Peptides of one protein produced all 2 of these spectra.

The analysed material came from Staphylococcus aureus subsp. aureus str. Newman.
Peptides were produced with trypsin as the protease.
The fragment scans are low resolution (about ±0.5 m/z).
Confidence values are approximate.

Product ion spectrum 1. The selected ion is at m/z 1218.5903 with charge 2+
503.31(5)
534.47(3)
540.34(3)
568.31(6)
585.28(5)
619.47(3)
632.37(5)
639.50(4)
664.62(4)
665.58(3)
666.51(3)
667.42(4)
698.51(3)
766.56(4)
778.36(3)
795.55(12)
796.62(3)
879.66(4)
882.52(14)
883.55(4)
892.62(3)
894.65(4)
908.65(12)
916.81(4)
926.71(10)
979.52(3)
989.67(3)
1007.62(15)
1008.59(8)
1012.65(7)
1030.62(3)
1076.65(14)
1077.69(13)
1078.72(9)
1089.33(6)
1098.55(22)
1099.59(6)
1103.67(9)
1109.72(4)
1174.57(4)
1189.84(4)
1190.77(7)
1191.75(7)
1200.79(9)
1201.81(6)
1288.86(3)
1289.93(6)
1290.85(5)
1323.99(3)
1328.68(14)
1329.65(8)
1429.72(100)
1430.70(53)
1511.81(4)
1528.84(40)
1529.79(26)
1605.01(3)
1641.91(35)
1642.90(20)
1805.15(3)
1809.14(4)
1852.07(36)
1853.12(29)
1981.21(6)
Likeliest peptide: IQVDEPILVTDDSESYENITR
Confidence in the match: high, 99%
Not ruled out: none close
Matched peaks:
y4 503.31
y5 632.37
y7 882.52
y9 1098.55
y11 1328.68
y12 1429.72
y13 1528.84
y14 1641.91
y16 1852.07
y16^2+ 926.71
b5 585.28
b8 908.65
b9 1007.62
y13-17 1511.81
b5-17 568.31
b9-18 989.67
y6 or b7 795.55
y7 isotope 883.55
b9 isotope 1008.59
y9 isotope 1099.59
y11 isotope 1329.65
y12 isotope 1430.70
y13 isotope 1529.79
y14 isotope 1642.90
y16 isotope 1853.12

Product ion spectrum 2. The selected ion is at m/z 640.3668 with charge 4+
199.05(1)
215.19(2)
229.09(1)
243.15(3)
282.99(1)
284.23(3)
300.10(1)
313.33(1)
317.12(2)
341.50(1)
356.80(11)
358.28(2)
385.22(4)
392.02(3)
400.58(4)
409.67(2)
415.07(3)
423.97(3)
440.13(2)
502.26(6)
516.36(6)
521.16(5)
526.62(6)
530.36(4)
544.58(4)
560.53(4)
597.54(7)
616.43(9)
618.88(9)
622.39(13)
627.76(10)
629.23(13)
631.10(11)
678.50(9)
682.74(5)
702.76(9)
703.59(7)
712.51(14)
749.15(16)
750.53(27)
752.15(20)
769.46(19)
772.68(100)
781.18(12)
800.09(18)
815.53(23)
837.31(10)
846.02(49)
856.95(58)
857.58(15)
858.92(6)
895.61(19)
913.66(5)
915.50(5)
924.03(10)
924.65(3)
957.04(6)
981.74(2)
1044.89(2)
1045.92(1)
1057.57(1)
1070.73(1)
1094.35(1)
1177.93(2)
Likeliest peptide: FK[Label:13C(6)15N(2)]YAQSLNVNAHPVIVGPITFVK[Label:13C(6)15N(2)]
Confidence in the match: high, 99%
Not ruled out: none close
Matched peaks:
y4 502.26
y6 712.51
y6^2+ 356.80
y7 769.46
y7^2+ 385.22
y11 1177.93
y14^2+ 750.53
y15^2+ 800.09
y16^2+ 856.95
y17^2+ 913.66
y18^2+ 957.04
b2 284.23
b7^2+ 423.97
b9^2+ 530.36
b15^2+ 846.02
b16^2+ 895.61
b17^2+ 924.03
b17^3+ 616.43
b5-17 629.23
b15-18^2+ or b15-17^2+ 837.31

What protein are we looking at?
5-methyltetrahydropteroyltriglutamate--homocysteine methyltransferase (metE, A6QE38).

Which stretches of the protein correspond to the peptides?
FKYAQSLNVNAHPVIVGPITFVK (141-163), IQVDEPILVTDDSESYENITR (198-218).

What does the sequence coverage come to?
6% (44 of 742 residues).